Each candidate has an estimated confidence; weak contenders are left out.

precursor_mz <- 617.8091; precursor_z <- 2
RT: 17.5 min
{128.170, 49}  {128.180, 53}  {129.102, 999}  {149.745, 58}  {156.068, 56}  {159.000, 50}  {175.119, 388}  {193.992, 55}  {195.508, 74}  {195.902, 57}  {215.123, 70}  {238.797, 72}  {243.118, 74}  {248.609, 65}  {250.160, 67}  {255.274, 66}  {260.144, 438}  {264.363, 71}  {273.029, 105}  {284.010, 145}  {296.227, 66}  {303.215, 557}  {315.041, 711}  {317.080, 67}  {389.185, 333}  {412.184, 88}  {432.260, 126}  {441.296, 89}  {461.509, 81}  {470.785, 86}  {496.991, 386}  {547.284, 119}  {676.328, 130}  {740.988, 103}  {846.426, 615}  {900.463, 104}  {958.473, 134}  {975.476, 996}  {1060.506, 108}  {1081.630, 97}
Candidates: {"MKEGLEDEKR": "confident"}
Mass error: +1.1 ppm | Bond coverage: 7 of 9 | Source protein: Epidermal growth factor-like protein 6 (EGFL6, Q8IUX8) | Observed mass: 1233.604 Da | Order not shown by the fragments: M1-K2, G4-L5
Explained peaks:
175.119  y1
303.215  y2
432.260  y3
547.284  y4
676.328  y5
846.426  y7
975.476  y8
260.144  b2
389.185  b3
1060.506  b9
243.118  b2-NH3

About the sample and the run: Organism(s): Homo sapiens. Protein digestion was performed with trypsin. The fragments were produced by HCD.